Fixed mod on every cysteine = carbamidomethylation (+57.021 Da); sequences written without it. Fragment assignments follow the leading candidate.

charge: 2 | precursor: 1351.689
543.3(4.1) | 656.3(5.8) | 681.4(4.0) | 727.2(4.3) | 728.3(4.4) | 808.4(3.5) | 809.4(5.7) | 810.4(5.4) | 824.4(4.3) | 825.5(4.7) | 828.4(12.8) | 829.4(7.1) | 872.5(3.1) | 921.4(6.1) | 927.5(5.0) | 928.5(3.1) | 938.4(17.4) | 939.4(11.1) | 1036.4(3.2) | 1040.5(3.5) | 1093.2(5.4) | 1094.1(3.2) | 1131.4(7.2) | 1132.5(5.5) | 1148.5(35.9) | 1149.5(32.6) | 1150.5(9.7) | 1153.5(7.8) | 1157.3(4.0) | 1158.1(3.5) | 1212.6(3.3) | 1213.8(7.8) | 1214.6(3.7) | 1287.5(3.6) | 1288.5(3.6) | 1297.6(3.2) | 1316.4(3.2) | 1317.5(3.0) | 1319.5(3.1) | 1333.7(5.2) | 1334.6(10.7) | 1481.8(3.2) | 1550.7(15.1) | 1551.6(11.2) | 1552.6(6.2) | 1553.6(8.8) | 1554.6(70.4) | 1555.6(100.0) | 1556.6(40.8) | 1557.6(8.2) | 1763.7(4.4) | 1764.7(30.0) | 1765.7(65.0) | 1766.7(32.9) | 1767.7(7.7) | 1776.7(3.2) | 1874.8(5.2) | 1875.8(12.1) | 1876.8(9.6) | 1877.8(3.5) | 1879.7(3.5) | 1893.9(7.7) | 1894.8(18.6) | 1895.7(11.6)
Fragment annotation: 543.3 [y4]; 656.3 [y5 +L]; 727.2 [y6 +A]; 828.4 [y7 +T]; 927.5 [y8 +V]; 1040.5 [y9 +L]; 1297.6 [y11 +EQ]; 1554.6 [y13 +PC]; 1764.7 [y15 +PI]; 1893.9 [y16 +E]; 681.4 [b5]; 809.4 [b6 +Q]; 938.4 [b7 +E]; 1148.5 [b9 +PI]; 1874.8 [b15]; 1875.8 [y16-H2O]; 921.4 [b7-NH3]; 1131.4 [b9-NH3]; 829.4 [y7 isotope]; 928.5 [y8 isotope]; 939.4 [b7 isotope]; 1132.5 [b9-NH3 isotope]; 1149.5 [b9 isotope]
Candidate: YLLQYQEPIPCEQLVTALCDIK(+8)
Chance of being right: 0.99
Also possible: none
Mods: a heavy SILAC label on K22 | Formula: C115[13C]6H192N26[15N]2O37S2 | Monoisotopic mass: 2701.3587 Da | Explained intensity: 39% | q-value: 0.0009 | Organism: Homo sapiens | Neutral mass: 2701.363 Da

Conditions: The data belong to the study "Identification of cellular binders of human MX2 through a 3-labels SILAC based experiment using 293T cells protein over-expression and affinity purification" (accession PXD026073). The sample was taken from Homo sapiens. Sample details: strain: 293T; material: cell lysate; extract: streptavidin affinity purification. Proteins were proteolysed with trypsin. Which instrument? LTQ Orbitrap Velos. Fragments were measured at unit resolution, so match them within 0.5 m/z.